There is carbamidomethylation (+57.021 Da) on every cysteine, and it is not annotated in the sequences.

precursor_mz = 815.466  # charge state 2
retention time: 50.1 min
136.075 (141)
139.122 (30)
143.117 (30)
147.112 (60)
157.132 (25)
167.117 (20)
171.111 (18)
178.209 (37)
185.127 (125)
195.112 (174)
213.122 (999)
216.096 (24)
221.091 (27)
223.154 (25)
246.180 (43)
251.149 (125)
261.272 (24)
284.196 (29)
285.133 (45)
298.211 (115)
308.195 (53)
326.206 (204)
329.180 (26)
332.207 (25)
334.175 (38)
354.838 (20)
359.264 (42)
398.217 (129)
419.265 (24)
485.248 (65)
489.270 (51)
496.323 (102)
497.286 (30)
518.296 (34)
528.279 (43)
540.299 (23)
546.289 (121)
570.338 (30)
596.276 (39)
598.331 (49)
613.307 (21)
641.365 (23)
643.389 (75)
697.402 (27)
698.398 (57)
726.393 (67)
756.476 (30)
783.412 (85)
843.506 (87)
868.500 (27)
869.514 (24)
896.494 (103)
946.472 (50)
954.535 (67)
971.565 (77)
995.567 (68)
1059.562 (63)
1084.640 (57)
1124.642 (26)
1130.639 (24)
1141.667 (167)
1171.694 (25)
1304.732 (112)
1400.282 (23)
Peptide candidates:
  [+42.0106]-IGIYGIQSLFHLVK - fairly confident
Modifications: acetylation on the N-terminus
Calculated mass: 1628.9290 Da
Cleavages seen: 12 of 13
Species: Flavobacterium johnsoniae
Observed mass: 1628.917 Da
Order not fixed by the main ion series: I1-G2
Peak labels: 213.122 b2, 326.206 b3, 195.112 b2-H2O, 1141.667 y10, 136.075 Y immonium, 398.217 int LFH, 251.149 int HL, 185.127 a2, 546.289 b5, 298.211 a3, 1304.732 y11, 496.323 y4, 843.506 y7, 971.565 y8, 643.389 y5, 954.535 y8-NH3, 485.248 int SLFH, 147.112 y1, 1084.640 y9, 308.195 b3-H2O, 489.270 b4, 285.133 int FH, 246.180 y2, 528.279 b5-H2O, 359.264 y3, 334.175 int GIY, 518.296 a5, 756.476 y6, 143.117 int GI-CO, 497.286 int FHLV, 221.091 int YG, 329.180 int IQS, 1124.642 y10-NH3, 223.154 int HL-CO, 216.096 int QS, 641.365 b6-H2O, 171.111 int GI

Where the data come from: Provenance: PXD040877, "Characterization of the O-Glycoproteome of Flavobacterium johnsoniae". This one is from Flavobacterium johnsoniae UW101. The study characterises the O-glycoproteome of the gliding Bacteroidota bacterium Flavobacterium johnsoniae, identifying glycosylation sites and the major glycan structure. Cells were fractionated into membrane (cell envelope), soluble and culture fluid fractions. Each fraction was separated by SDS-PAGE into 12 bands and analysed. Sample conditions: strain: UW101; material: soluble fraction; extract: SDS-PAGE gel bands, trypsin digest. Proteolysis: trypsin. These spectra were measured on Orbitrap Fusion Lumos.